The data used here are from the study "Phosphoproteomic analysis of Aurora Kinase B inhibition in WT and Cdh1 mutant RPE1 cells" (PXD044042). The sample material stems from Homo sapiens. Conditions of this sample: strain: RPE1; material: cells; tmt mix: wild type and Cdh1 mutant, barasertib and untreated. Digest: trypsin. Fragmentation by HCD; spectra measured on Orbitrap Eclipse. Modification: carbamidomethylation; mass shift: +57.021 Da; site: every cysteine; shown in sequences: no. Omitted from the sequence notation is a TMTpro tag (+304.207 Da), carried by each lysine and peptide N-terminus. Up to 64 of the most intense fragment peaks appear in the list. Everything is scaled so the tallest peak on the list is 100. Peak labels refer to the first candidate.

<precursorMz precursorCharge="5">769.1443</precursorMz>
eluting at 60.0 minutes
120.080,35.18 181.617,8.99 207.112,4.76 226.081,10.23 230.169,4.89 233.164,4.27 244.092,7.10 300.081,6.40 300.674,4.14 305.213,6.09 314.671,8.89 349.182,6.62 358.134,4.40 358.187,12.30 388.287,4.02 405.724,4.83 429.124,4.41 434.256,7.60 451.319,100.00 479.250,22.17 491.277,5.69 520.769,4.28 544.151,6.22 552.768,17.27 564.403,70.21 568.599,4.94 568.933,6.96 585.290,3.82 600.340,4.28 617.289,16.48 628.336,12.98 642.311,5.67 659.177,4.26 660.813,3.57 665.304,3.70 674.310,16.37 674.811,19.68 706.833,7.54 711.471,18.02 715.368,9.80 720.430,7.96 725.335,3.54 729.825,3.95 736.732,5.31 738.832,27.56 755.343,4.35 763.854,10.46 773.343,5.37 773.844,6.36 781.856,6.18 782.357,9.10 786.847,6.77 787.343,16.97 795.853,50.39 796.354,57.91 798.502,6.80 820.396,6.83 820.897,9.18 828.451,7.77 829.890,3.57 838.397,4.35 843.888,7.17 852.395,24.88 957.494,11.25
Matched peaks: 451.319 is y1, 564.403 is y2, 711.471 is y3, 798.502 is y4, 434.256 is b1, 491.277 is b2, 628.336 is b3, 314.671 is b3 2+, 715.368 is b4, 358.187 is b4 2+, 828.451 is b5, 957.494 is b6, 479.250 is b6 2+, 552.768 is b7 2+, 617.289 is b8 2+, 674.310 is b9 2+, 738.832 is b10 2+, 795.853 is b11 2+, 852.395 is b12 2+, 349.182 is b4-H2O 2+, 405.724 is b5-H2O 2+, 665.304 is b9-H2O 2+, 729.825 is b10-H2O 2+, 786.847 is b11-H2O 2+, 787.343 is b11-NH3 2+, 843.888 is b12-NH3 2+, 600.340 is a3, 226.081 is int EN-H2O, 244.092 is int EN, 358.134 is int NEN, 120.080 is imm F, 305.213 is cleaved tag, 674.811 is b9 2+ M+1, 796.354 is b11 2+ M+1
Peptide: EGHSLEM(+15.99)ENENLVENGADS(+79.97)DEDDNSFLK
Estimated probability: 0.95
Modifications: oxidation on M7 and phosphorylation on S19
Chemical formula: C143[13C]14H244N37[15N]4O66PS
Calculated monoisotopic mass: 3840.6806 Da
Explained intensity: 79%
Bond coverage: 16 of 27
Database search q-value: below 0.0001